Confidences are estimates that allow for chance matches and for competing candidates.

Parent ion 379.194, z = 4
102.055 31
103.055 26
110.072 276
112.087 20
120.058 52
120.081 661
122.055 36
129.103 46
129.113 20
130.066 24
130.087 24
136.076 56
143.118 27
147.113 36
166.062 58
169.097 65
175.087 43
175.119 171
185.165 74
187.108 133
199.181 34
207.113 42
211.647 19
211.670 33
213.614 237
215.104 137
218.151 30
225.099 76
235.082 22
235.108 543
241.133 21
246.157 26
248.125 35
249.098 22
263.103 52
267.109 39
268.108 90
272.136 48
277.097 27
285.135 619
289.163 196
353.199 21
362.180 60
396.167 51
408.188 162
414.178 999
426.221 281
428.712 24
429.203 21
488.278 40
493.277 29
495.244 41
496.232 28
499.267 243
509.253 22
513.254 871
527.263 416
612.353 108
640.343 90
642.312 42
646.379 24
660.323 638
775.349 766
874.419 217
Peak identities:
* 175.119 = y1 +R
* 289.163 = y2 +N
* 426.221 = y3 +H
* 213.614 = y3++
* 513.254 = y4 +S
* 660.323 = y5 +F
* 775.349 = y6 +D
* 874.419 = y7 +V
* 285.135 = b2 +FH
* 414.178 = b3 +E
* 527.263 = b4 +L
* 640.343 = b5 +L
* 272.136 = y2-NH3
* 495.244 = y4-H2O
* 496.232 = y4-NH3
* 248.125 = y4-H2O++
* 642.312 = y5-H2O
* 428.712 = y7-H2O++
* 429.203 = y7-NH3++
* 396.167 = b3-H2O
* 509.253 = b4-H2O
* 499.267 = a4
* 612.353 = a5
* 187.108 = internal VD-CO
* 207.113 = internal FS-CO
* 215.104 = internal VD
* 225.099 = internal SH
* 235.108 = internal FS
* 249.098 = internal HE-H2O
* 263.103 = internal DF
* 267.109 = internal HE
* 493.277 = internal HELL
* 102.055 = imm(E)
* 110.072 = imm(H)
* 112.087 = imm(R-NH3)
* 120.081 = imm(F)
* 129.113 = imm(R)
Call: FHELLVDFSHNR
Est. probability: 99%
Elemental formula: C69H100N20O19
Calculated monoisotopic mass: 1512.7474 Da
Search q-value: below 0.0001
Observed mass: 1512.747 Da
Order not shown by the fragments: F1-H2

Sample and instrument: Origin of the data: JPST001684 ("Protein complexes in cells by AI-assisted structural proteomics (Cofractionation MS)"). The sample was prepared from Bacillus subtilis subsp. subtilis str. 168. Sample details: strain: 168. Enzyme: trypsin. These spectra were measured on Q Exactive.